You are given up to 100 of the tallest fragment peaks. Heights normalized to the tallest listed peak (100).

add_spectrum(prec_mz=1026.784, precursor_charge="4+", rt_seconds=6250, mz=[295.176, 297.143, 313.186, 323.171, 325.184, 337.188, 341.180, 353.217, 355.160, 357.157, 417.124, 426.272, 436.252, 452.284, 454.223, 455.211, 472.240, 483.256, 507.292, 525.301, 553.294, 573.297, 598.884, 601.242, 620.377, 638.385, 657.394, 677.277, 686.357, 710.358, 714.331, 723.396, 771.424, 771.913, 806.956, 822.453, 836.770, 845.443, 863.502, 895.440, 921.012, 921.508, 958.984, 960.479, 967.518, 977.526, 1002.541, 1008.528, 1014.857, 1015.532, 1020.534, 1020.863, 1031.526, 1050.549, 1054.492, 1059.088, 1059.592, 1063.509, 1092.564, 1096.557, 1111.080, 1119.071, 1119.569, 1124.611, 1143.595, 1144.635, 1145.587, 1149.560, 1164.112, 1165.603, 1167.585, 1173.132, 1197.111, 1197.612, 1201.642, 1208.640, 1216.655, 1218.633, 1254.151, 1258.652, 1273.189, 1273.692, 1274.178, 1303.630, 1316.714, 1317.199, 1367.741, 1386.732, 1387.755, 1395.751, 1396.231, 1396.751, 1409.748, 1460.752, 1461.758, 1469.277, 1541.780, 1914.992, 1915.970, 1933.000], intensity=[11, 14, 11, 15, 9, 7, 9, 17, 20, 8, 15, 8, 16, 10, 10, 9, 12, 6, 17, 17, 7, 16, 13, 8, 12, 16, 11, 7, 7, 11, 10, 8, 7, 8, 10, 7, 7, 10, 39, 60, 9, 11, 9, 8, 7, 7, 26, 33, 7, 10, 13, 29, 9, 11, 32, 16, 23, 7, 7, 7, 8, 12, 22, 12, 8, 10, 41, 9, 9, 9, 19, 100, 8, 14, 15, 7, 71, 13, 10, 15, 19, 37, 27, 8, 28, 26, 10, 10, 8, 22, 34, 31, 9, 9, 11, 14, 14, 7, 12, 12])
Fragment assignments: {"598.884": "y10++", "806.956": "y14++", "863.502": "y15++ +I", "921.012": "y16++ +D", "1002.541": "y17++ +Y", "1059.088": "y18++ +L", "1124.611": "y19++ +M", "1173.132": "y20++ +P", "1216.655": "y21++ +S", "1273.189": "y22++ +L", "1316.714": "y23++ +S", "1395.751": "y25++ +GT", "1469.277": "y26++ +F", "341.180": "b4+", "525.301": "b6+ +LA", "638.385": "b7+ +I", "1054.492": "b11+", "1167.585": "b12+ +I", "1386.732": "y25-H2O++", "1460.752": "y26-NH3++", "323.171": "b4-H2O+", "436.252": "b5-H2O+", "507.292": "b6-H2O+", "620.377": "b7-H2O+", "1149.560": "b12-H2O+", "313.186": "a4+", "417.124": "int(DDAD)", "921.508": "y16++ isotope", "1059.592": "y18++ isotope", "1273.692": "y22++ isotope"}
Hits:
- GPSVLAIDDADIFGTSLSPMLYDIATEDRKPLVMIALR, probability 0.90
Modifications: none | Calculated mass: 4103.1323 Da | Share of listed intensity explained: 42% | Bonds covered: 17 of 37 | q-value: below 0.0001 | Protein: Novel STAND NTPase 5 domain-containing protein (NITMOv2_0746, A0A0K2G995) | Residues: 419-456

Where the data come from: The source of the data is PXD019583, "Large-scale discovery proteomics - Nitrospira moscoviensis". Organism of origin: Nitrospira moscoviensis. Sample details: run type: fraction series; strain: M-1; genome: NZ_CP011801.1; material: cells; medium: NOB mineral salts medium with nitrite; setting: membrane bioreactor, steady state; extract: soluble protein fraction, high pH reversed-phase fractionated; fraction: high pH fraction 8. Digested with trypsin. Recorded on Q Exactive.